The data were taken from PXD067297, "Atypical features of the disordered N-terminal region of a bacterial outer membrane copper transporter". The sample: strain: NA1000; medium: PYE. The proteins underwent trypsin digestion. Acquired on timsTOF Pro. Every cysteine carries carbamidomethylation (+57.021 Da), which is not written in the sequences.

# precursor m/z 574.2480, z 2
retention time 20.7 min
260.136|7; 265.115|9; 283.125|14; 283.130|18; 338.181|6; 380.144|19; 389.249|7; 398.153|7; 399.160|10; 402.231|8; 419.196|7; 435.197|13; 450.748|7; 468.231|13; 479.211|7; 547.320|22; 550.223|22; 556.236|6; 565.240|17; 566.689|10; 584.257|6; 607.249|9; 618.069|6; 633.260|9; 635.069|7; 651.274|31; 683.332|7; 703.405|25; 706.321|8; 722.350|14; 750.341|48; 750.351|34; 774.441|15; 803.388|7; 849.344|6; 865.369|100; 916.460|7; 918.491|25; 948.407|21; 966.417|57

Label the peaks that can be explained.
283.130 is y2+ +TY; 398.153 is y3+ +D; 435.197 is b3+ +RYD; 550.223 is b4+ +D; 651.274 is b5+ +T; 750.341 is b6+ +V; 865.369 is b7+ +D; 966.417 is b8+ +T; 265.115 is y2-H2O+; 380.144 is y3-H2O+; 479.211 is y4-H2O+; 633.260 is b5-H2O+; 948.407 is b8-H2O+; 722.350 is a6+; 565.240 is precursor-H2O++

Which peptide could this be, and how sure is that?
RYDDTVDTY
Certainty: very high

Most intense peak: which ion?
The peak at m/z 865.369 is b7+: the first 7 residues (RYDDTVD), charge 1+.